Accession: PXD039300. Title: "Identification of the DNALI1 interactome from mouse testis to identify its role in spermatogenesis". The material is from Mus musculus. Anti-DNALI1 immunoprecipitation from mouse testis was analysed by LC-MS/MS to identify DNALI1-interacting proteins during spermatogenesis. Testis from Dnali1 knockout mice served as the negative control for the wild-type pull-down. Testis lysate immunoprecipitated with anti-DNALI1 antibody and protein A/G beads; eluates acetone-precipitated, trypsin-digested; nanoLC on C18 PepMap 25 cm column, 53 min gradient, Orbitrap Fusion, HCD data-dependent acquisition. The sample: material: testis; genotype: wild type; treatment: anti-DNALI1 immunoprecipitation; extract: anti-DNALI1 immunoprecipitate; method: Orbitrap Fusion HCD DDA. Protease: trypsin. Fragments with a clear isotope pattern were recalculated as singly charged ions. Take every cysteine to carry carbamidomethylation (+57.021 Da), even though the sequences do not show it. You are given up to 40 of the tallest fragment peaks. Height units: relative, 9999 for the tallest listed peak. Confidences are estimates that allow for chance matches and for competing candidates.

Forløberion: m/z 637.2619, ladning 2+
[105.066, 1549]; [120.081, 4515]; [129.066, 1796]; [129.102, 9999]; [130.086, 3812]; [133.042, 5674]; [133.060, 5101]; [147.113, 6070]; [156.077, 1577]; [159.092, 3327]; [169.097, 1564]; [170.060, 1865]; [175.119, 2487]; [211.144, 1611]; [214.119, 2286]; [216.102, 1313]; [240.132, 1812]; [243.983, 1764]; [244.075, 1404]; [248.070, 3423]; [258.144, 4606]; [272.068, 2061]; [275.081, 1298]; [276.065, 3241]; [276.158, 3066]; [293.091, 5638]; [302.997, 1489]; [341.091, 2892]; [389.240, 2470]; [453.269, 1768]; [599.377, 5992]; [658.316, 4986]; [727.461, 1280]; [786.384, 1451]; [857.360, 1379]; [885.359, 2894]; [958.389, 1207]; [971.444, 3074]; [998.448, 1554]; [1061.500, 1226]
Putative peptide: WEKTDSFSCN (80%)
Observed mass: 1272.509 Da
Annotation: 120.081 imm. F | 133.042 imm. C(cam) | 133.060 y_1 | 159.092 imm. W | 275.081 y_2-H2O | 276.065 y_2-NH3 | 293.091 y_2 | 958.389 y_8